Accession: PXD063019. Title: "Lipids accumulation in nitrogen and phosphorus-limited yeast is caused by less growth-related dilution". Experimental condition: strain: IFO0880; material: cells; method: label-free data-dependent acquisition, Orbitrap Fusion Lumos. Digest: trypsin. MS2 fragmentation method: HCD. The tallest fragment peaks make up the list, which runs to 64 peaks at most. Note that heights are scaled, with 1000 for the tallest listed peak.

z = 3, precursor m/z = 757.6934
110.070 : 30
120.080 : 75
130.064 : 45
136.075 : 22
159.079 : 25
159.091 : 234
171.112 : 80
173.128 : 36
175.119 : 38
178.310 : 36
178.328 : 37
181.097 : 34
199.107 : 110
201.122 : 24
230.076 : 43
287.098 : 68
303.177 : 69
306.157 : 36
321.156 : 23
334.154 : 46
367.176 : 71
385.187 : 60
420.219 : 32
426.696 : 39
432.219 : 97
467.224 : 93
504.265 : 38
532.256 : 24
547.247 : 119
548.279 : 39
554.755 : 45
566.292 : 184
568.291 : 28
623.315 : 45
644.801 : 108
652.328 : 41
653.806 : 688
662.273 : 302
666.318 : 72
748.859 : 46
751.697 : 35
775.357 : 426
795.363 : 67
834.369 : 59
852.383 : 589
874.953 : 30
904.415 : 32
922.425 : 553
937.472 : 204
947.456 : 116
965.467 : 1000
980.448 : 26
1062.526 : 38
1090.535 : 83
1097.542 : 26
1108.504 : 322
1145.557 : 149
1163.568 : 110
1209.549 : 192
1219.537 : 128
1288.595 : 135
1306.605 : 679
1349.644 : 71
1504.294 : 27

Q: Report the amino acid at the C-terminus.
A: Arginine (R).

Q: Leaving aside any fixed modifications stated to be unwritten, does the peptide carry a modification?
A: No, none.

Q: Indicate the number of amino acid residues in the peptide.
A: Residues: 20.

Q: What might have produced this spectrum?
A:
1. HTDIVGGDGLPTWFIDDEQR - high

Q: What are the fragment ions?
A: 110.07 -> imm. H | 120.08 -> imm. F | 159.09 -> imm. W | 171.11 -> int GL | 175.12 -> y1 | 181.10 -> int PT-H2O | 199.11 -> int PT | 230.08 -> int GGD | 287.10 -> int GGDG | 303.18 -> y2 | 306.16 -> int WF-CO | 334.15 -> int WF | 367.18 -> int PTW-H2O | 385.19 -> int PTW | 426.70 -> b9++ | 432.22 -> y3 | 467.22 -> b4 | 532.26 -> int PTWF | 547.25 -> y4 | 548.28 -> b5-H2O | 554.76 -> y8++ | 566.29 -> b5 | 623.32 -> b6 | 644.80 -> y10-H2O++ | 653.81 -> y10++ | 662.27 -> y5 | 666.32 -> b13-H2O++ | 748.86 -> b14++ | 751.70 -> p-H2O+++ | 775.36 -> y6 | 795.36 -> b8 | 834.37 -> b9-H2O | 852.38 -> b9 | 904.42 -> y7-H2O | 922.43 -> y7 | 937.47 -> a10 | 947.46 -> b10-H2O | 965.47 -> b10 | 1062.53 -> b11 | 1108.50 -> y8 | 1145.56 -> b12-H2O | 1163.57 -> b12 | 1209.55 -> y9 | 1288.60 -> y10-H2O | 1306.61 -> y10 | 1349.64 -> b13